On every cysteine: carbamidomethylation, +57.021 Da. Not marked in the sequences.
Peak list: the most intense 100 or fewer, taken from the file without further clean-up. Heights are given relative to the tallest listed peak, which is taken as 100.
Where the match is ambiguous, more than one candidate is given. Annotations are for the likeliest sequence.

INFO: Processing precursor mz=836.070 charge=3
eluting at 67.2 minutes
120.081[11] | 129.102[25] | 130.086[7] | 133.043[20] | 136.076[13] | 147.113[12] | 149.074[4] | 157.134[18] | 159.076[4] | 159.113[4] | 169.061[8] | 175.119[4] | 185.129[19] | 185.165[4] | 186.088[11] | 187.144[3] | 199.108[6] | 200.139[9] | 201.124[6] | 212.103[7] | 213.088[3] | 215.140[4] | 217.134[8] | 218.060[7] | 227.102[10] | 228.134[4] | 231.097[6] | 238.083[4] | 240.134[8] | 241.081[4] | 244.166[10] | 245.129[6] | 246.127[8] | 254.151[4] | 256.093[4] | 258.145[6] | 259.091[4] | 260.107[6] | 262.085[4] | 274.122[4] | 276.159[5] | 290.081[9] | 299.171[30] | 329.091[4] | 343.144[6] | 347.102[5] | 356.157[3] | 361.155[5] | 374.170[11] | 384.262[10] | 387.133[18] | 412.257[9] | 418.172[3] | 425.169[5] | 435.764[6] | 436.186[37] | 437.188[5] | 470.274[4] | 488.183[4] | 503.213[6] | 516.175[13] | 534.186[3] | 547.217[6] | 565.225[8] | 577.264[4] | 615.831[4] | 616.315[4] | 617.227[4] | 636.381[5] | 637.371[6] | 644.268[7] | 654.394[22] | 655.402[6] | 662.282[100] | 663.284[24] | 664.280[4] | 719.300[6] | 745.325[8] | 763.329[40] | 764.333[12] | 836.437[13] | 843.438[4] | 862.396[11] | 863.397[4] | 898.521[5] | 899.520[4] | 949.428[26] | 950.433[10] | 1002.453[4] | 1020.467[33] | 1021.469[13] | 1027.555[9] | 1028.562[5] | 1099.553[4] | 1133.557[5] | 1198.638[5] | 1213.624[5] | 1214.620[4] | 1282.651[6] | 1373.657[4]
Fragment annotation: y5 = 662.282, y6 = 763.329, y3 = 436.186, y9 = 1020.467, b3 = 299.171, y8 = 949.428, y1-H2O = 129.102, y5+i = 663.284, b6 = 654.394, immonium C(cam) = 133.043, b2 = 185.129, a2 = 157.134, int PEC = 387.133, y9+i = 1021.469, int PECE = 516.175, y6+i = 764.333, y1 = 147.113, y7 = 862.396, int PFE = 374.170, immonium F = 120.081, int AN = 186.088, int PE = 227.102, y8+i = 950.433, a4 = 384.262, int EC = 290.081, b9 = 1027.555, int NL-CO = 200.139, b4 = 412.257, int CI-CO = 246.127, int PF-CO = 217.134, y4 = 565.225, y6-H2O = 745.325, int NP = 212.103, int GC = 218.060, y1-NH3 = 130.086, y5-H2O = 644.268, int PFEE = 503.213, int EE-CO = 231.097, b6+i = 655.402, b6-NH3 = 637.371, int VT = 201.124, int PF = 245.129, int TP = 199.108, y4-H2O = 547.217, y2-H2O = 258.145, b9+i = 1028.562, int EGC = 347.102, y3+i = 437.188, y10 = 1133.557, y2 = 276.159, b11 = 1213.624, b8 = 898.521, b6-H2O = 636.381, int NL = 228.134, int EE-H2O = 241.081, y9-H2O = 1002.453, b11+i = 1214.620, int EGC-H2O = 329.091, int EE = 259.091, y7+i = 863.397, int NLKN = 470.274, b12 = 1373.657, int AS = 159.076, int CI = 274.122, b8+i = 899.520, int TPEC = 488.183, int EC-CO = 262.085, y3-H2O = 418.172
Assignment: LANLKNPFEEGCIASVTPECEK [very strong]
Matched intensity: 82% | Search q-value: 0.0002 | Protein's organism: Treponema denticola

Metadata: The biological material was derived from Treponema denticola ATCC 35405. Experimental condition: strain: ATCC 35405. The proteins underwent trypsin digestion. Acquired on Q Exactive.